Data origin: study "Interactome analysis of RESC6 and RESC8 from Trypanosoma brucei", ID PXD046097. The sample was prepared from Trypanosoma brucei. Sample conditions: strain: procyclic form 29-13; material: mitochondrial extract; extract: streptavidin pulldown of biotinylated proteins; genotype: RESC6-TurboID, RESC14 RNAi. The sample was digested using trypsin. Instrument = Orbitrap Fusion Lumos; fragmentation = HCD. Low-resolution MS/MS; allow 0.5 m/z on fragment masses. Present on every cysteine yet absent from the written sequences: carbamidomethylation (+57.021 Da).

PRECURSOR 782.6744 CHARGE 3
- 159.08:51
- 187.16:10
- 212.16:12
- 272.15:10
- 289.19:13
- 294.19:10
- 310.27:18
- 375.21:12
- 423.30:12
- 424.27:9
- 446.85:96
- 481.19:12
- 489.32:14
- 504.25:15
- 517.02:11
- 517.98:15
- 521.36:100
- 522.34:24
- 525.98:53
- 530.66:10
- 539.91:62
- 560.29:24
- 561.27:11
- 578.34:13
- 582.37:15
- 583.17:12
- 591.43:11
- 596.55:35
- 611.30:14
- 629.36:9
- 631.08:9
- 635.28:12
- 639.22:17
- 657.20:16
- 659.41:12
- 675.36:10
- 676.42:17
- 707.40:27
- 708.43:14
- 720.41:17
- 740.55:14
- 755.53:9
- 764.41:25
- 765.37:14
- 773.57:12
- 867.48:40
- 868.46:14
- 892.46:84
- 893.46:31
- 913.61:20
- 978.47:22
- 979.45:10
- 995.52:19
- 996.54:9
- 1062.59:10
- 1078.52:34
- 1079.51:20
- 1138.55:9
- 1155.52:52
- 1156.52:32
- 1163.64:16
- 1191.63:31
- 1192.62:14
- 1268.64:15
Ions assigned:
mz,ion
310.27,y_2+ +YK
424.27,y_3+ +N
521.36,y_4+ +P
707.40,y_6+ +GE
867.48,y_7+ +C
995.52,y_8+ +Q
1155.52,y_9+ +C
578.34,y_9++
1268.64,y_10+ +L
294.19,b_2+ +HR
423.30,b_3+ +E
212.16,b_3++
591.43,b_5+ +PA
720.41,b_6+ +E
892.46,b_8+ +GD
446.85,b_8++
1078.52,b_9+ +W
539.91,b_9++
1191.63,b_10+ +L
596.55,b_10++
676.42,b_11++ +C
740.55,b_12++ +Q
913.61,b_15++ +CGE
978.47,y_8-NH3+
159.08,Imm-W
522.34,y_4+ M+1
708.43,y_6+ M+1
868.46,y_7+ M+1
893.46,b_8+ M+1
979.45,y_8-NH3+ M+1
996.54,y_8+ M+1
1079.51,b_9+ M+1
1156.52,y_9+ M+1
1192.62,b_10+ M+1
Proposed peptides:
1. HREPAEGDWLCQCGEPNYK (prob. 0.99)
Modified residues: only the fixed ones; Theoretical neutral mass: 2344.9953 Da; Explained intensity: 70%; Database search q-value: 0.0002